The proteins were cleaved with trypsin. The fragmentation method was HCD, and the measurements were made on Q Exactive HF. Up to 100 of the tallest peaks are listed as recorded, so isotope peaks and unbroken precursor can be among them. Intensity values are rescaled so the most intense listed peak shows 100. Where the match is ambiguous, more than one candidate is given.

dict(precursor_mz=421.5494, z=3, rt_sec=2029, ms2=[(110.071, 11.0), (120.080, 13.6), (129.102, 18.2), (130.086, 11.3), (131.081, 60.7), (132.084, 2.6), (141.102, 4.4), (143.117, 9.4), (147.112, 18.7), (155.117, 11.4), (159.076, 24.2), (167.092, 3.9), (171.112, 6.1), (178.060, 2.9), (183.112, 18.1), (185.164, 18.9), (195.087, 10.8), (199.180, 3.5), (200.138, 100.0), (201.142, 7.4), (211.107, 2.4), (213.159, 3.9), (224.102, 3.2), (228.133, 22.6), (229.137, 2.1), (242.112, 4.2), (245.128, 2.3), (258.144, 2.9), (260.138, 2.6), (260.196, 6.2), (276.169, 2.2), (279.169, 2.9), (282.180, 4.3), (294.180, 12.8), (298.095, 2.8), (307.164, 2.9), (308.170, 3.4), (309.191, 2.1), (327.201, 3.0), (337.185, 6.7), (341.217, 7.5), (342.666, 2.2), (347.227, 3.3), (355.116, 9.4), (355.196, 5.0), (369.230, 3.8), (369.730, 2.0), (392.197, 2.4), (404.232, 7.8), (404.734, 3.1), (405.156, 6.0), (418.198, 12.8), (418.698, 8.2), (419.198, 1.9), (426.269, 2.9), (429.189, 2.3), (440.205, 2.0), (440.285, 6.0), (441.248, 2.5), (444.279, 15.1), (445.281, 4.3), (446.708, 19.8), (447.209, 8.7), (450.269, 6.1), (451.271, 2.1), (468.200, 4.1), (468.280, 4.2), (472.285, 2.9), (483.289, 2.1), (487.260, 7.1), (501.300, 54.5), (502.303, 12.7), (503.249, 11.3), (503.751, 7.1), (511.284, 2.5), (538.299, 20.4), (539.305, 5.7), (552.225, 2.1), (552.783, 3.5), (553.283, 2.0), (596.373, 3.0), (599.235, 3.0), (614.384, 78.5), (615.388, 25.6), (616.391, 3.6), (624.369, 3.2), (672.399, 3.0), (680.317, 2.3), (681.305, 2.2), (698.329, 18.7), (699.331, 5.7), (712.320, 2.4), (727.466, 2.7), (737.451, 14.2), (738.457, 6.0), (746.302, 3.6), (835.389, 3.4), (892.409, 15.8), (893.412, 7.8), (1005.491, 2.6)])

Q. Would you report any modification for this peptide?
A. Yes, modified as follows: carbamidomethylation on C7.

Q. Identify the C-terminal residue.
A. K = lysine.

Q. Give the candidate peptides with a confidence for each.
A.
* SAVIGHC[+57.0215]PFFK, 99%

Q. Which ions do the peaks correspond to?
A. 110.071 (Imm-H), 120.080 (Imm-F), 129.102 (y1-H2O), 130.086 (y1-NH3), 131.081 (a2), 132.084 (a2 M+1), 147.112 (y1), 159.076 (b2), 258.144 (b3), 276.169 (y2-H2O), 294.180 (y2), 308.170 (IGH internal), 341.217 (AVIG internal), 355.116 (GHC[+57.0215] internal), 392.197 (PFF internal), 405.156 (C[+57.0215]PF internal), 418.198 (y6(2+)), 418.698 (y6(2+) M+1), 419.198 (y6(2+) M+2), 441.248 (y3), 446.708 (y7(2+)), 447.209 (y7(2+) M+1), 468.200 (IGHC[+57.0215] internal), 503.249 (y8(2+)), 503.751 (y8(2+) M+1), 538.299 (y4), 539.305 (y4 M+1), 552.225 (C[+57.0215]PFF internal), 552.783 (y9(2+)), 553.283 (y9(2+) M+1), 681.305 (y5-NH3), 698.329 (y5), 699.331 (y5 M+1), 835.389 (y6), 892.409 (y7), 893.412 (y7 M+1), 1005.491 (y8)

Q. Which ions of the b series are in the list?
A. b2 and b3.